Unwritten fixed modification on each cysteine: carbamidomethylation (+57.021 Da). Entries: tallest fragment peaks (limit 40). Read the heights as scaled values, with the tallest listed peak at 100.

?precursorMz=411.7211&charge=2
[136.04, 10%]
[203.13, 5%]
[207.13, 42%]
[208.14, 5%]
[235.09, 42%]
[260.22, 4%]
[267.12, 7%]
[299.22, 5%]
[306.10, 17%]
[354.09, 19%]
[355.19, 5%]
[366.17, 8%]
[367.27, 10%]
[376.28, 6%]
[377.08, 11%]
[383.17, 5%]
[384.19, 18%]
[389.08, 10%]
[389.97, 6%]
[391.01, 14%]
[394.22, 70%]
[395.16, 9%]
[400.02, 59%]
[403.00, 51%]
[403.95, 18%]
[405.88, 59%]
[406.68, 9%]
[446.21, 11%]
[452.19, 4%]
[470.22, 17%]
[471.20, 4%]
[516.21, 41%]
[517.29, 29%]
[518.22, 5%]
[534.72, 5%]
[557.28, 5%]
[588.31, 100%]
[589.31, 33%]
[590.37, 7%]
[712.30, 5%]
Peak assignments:
| m/z | ion |
|---|---|
| 136.04 | Imm-Y |
| 207.13 | a2 |
| 235.09 | b2 |
| 260.22 | y2 |
| 306.10 | b3 |
| 367.27 | y7-H2O++ |
| 376.28 | y7++ |
| 377.08 | b4 |
| 389.08 | y3 |
| 403.00 | precursor-H2O++ |
| 446.21 | y4 |
| 517.29 | y5 |
| 518.22 | y5 13C |
| 588.31 | y6 |
| 589.31 | y6 13C |
Plausible peptides:
#1 AYAAGELK	near certain, 99%
Formula: C37H59N9O12
Precursor error: -0.8 ppm
Backbone bonds with an ion: 6 of 7
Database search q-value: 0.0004
Taxon: Escherichia coli
Peptide ends: one end was not made by the enzyme
Residues whose order the peaks leave open: L7-K8

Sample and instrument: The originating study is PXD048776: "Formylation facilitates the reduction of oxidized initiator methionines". Sample organism: Escherichia coli. Sample details: method: C18 nanoLC, Orbitrap Fusion Lumos, positive mode, DDA CID. The peptides result from digestion with trypsin. Fragmented using CID. Expect fragment mass errors of up to 0.5 m/z.